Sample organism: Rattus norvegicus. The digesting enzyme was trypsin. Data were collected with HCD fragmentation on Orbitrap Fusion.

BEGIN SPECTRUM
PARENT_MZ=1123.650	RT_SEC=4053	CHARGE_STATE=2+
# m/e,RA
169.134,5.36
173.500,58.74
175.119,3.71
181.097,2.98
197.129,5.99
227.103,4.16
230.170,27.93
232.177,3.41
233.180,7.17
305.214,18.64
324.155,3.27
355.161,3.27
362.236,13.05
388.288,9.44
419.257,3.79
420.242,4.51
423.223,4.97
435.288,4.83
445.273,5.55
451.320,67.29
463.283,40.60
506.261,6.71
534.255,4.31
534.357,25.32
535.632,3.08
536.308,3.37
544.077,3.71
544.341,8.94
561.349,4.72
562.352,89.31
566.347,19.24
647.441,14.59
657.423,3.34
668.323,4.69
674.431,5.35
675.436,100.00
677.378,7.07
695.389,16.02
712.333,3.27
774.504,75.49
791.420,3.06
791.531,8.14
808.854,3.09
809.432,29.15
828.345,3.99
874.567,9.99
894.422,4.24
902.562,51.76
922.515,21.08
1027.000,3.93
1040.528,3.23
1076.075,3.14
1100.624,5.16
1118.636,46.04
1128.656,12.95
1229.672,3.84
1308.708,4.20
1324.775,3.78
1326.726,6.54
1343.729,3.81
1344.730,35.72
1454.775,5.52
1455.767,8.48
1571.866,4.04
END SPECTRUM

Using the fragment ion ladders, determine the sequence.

For precursor m/z 1123.650 and charge 2+: neutral mass 2245.285 Da.

The y ions, taken from the C-terminus, build up from water plus a proton (19.018):
y1 451.320: +432.302 = K(+304.21)
y2 566.347: +115.027 = D
y3 695.389: +129.042 = E
y4 809.432: +114.043 = N
y5 922.515: +113.083 = L/I
y7 1118.636: +196.121 = a gap (could be P + V, in either order)
y9 1344.730: +226.094 = a gap (could be E + P, in either order)
y11 1571.866: +227.136 = a gap (could be A + R, or L/I + N, or Q + V, in either order)
Spacing between the final y ion and MH+: 674.43 = an unread stretch

b-ion series, N-terminus onward, starting at 1.007 (a proton):
b1 362.236: +361.229 = G with the terminal +304.21
b2 463.283: +101.047 = T
b3 562.352: +99.069 = V
b4 675.436: +113.084 = L/I
b5 774.504: +99.068 = V
b6 902.562: +128.058 = Q
b8 1128.656: +226.094 = a gap (could be E + P, in either order)
b10 1324.775: +196.119 = a gap (could be P + V, in either order)

Combined: (+304.21)-GTVLVQ<226.094><196.119>LNEDK(+304.21). These steps give only the mass of each gap. Leu and Ile weigh the same, so both are written L.

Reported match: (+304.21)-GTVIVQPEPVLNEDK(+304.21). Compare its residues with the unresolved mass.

226.094: PE, 226.095 by calculation
196.119: PV, 196.121 by calculation
The peptide's calculated mass is 2245.281 Da.

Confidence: confident
Marked peaks: 675.436 (b4) | 562.352 (b3) | 774.504 (b5) | 451.320 (y1) | 902.562 (b6) | 1118.636 (y7) | 463.283 (b2) | 1344.730 (y9) | 809.432 (y4) | 534.357 (a3) | 922.515 (y5) | 566.347 (y2) | 305.214 (cleaved tag) | 695.389 (y3) | 647.441 (a4) | 362.236 (b1) | 1128.656 (b8) | 874.567 (a6) | 544.341 (b3-H2O) | 1455.767 (y10-NH3) | 677.378 (y3-H2O) | 1326.726 (y9-H2O) | 197.129 (internal-PV) | 445.273 (b2-H2O) | 1454.775 (y10-H2O) | 169.134 (internal-PV-CO) | 1100.624 (y7-H2O) | 423.223 (internal-PEPV) | 435.288 (a2) | 668.323 (internal-PVLNED) | 227.103 (internal-PE) | 1571.866 (y11) | 1229.672 (y8-H2O) | 1324.775 (b10) | 536.308 (internal-PEPVL) | 657.423 (b4-H2O) | 355.161 (internal-QPE) | 324.155 (internal-PEP) | 791.420 (y4-H2O)